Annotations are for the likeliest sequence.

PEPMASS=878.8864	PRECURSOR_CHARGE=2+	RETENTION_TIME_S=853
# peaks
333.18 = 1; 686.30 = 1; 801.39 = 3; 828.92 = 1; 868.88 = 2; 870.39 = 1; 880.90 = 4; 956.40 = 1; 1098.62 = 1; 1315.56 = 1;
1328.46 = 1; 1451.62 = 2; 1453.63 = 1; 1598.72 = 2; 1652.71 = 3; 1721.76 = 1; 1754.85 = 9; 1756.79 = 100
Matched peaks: 333.18 y3, 801.39 y7, 870.39 p-NH3^2+, 956.40 b8, 1598.72 y13, 1756.79 p
Potential peptides:
#1 ASFTC[Carbamidomethyl]TC[Carbamidomethyl]KPGWQGEK, fairly high
Molecular formula: C75H113N21O24S2
Calculated monoisotopic mass: 1755.7709 Da
Mass error: -7.2 ppm
Share of listed intensity explained: 79%
From protein: Vitamin K-dependent protein S (PROS1, P07225)
Neutral mass: 1755.758 Da

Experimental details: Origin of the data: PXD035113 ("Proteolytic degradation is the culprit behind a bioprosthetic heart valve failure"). Organism(s): Homo sapiens. Proteins were digested with trypsin. The peptides were measured on maXis.